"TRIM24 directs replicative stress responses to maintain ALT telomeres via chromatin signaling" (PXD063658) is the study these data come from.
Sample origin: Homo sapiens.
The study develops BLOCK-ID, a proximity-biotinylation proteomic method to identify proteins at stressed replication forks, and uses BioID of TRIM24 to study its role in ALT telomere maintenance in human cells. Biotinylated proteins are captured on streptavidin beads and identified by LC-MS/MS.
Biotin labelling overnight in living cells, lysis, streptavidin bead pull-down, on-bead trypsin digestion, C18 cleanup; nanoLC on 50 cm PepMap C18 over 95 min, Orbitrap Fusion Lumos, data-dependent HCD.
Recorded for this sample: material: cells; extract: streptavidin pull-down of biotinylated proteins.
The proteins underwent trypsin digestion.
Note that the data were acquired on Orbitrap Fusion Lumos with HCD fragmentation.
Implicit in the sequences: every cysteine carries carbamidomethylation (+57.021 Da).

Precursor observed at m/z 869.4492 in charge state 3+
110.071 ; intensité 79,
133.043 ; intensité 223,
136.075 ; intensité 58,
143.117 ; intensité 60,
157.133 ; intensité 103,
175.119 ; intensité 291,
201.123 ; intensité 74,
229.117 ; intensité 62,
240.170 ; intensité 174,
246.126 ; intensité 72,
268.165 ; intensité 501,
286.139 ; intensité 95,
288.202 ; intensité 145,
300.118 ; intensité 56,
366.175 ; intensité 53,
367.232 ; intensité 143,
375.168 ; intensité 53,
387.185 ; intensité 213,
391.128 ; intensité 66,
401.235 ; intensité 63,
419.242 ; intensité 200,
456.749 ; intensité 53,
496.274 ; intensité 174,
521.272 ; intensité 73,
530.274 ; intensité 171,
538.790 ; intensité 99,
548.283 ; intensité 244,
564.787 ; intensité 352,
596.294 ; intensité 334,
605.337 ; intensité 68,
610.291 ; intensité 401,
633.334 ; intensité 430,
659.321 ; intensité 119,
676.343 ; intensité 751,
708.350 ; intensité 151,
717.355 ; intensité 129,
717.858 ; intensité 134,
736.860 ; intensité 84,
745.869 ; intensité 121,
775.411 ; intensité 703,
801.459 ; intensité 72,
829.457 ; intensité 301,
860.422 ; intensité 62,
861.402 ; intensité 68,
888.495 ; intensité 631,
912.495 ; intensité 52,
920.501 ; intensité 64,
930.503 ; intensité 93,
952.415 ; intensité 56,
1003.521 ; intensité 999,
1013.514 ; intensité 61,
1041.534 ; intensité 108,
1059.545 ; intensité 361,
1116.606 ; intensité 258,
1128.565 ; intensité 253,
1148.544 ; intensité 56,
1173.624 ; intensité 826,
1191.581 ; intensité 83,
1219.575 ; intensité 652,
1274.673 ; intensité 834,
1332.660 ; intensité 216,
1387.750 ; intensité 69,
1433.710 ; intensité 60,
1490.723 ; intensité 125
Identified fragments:
- imm. H, 110.071
- imm. C(cam), 133.043
- y1, 175.119
- int(VT), 201.123
- int(VE), 229.117
- a2, 240.170
- b2, 268.165
- int(GLD), 286.139
- y2, 288.202
- int(VEH), 366.175
- b3, 367.232
- int(CIT), 375.168
- int(TGLD), 387.185
- int(TEC), 391.128
- y3-18, 401.235
- y3, 419.242
- b8-18^2, 456.749
- b4, 496.274
- b9-18^2, 521.272
- b9^2, 530.274
- y4, 548.283
- a5, 605.337
- b10^2, 610.291
- b5, 633.334
- y5-17, 659.321
- y5, 676.343
- b12-18^2, 708.350
- b12^2, 717.355
- b12^2 iso1, 717.858
- b13-18^2, 736.860
- b13^2, 745.869
- y6, 775.411
- a7, 801.459
- b7, 829.457
- y7, 888.495
- b8-18, 912.495
- b8, 930.503
- y8, 1003.521
- b9-18, 1041.534
- b9, 1059.545
- y9, 1116.606
- y10, 1173.624
- a10, 1191.581
- b10, 1219.575
- y11, 1274.673
- b11, 1332.660
- y12, 1387.750
- b12, 1433.710
- b13, 1490.723
Best candidate: (+26)-LQVEHPVTECITGLDLVQEMIR (high)
Modifications: an acetaldehyde adduct on the N-terminus | Calculated mass: 2605.3244 Da | Precursor error: +0.5 ppm | Explained intensity: 87% | Backbone bonds with an ion: 19 of 21 | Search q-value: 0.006 | Source protein: Propionyl-CoA carboxylase alpha chain, mitochondrial (PCCA, P05165) | Protein positions: 354-375 | Organism: Homo sapiens | Precursor neutral mass: 2605.326 Da